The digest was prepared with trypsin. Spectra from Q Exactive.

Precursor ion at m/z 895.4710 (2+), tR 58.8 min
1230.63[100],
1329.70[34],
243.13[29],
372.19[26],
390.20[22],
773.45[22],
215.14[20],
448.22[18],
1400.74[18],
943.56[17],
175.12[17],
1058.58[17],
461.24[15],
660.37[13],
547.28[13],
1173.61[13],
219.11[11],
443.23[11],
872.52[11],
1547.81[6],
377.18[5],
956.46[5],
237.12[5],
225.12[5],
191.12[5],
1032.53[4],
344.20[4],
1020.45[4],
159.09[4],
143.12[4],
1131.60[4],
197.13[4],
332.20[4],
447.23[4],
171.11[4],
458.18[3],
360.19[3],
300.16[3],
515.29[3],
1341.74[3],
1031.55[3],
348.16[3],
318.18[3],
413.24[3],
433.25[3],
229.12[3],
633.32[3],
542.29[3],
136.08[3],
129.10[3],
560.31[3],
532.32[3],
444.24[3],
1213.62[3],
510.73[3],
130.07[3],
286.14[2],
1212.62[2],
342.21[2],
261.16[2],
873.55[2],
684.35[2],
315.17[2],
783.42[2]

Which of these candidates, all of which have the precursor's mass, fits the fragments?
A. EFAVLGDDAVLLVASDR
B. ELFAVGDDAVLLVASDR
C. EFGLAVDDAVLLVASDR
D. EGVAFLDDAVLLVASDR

It is B, ELFAVGDDAVLLVASDR. Matching b and y ions: 14 for A, 18 for B, 11 for C and 11 for D.

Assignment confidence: high, 99%
Annotated peaks:
143.12: AV-CO internal
171.11: AV internal
175.12: y1
191.12: FA-CO internal
215.14: a2
219.11: FA internal
225.12: b2-H2O
243.13: b2
261.16: LF internal
286.14: DAV internal
318.18: FAV internal
332.20: LFA internal
372.19: b3-H2O
377.18: y3
390.20: b3
433.25: a4
443.23: b4-H2O
448.22: y4
461.24: b4
532.32: a5
542.29: b5-H2O
547.28: y5
560.31: b5
660.37: y6
773.45: y7
872.52: y8
943.56: y9
1058.58: y10
1173.61: y11
1212.62: y12-H2O
1213.62: y12-H2O isotope
1230.63: y12
1329.70: y13
1400.74: y14
1547.81: y15